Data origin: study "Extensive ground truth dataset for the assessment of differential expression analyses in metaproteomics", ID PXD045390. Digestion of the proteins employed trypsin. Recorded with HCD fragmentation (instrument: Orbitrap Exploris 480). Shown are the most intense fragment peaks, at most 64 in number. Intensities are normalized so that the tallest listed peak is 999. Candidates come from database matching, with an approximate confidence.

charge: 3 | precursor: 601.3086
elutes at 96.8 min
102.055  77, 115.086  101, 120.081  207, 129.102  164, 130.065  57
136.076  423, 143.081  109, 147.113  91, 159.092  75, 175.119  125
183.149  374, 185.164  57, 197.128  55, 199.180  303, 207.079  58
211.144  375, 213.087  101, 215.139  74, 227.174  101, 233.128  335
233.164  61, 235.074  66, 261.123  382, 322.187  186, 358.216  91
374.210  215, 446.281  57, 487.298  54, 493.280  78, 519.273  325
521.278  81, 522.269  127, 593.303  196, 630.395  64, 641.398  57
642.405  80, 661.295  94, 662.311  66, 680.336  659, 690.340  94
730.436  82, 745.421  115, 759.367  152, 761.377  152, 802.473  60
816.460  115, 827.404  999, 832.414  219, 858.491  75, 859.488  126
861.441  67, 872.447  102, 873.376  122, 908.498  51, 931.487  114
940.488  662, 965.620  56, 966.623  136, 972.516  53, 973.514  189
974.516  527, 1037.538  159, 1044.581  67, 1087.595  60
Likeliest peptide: GKAEM[Oxidation]GAPDLADAIWLK [90%]
Modifications: oxidation on M5
Formula: C80H128N20O25S
Theoretical neutral mass: 1800.9080 Da
Error: -2.2 ppm
Intensity explained: 12%
Fragment matches:
120.081: b3-H2O++
129.102: y1-H2O
873.376: b9
816.460: y7
745.421: y6
661.295: b7
147.113: y1
102.055: imm E
159.092: imm W
1044.581: y9
630.395: y5
446.281: y3
Another precursor seems to contribute: YPLFSAAEFR (2+, m/z 600.81): y1 175.119, b2 261.123, y2 322.187, b3 374.210, b4 521.278, y4 522.269, y5 593.303, y6 680.336, y7 827.404, y8 940.488, y9 1037.538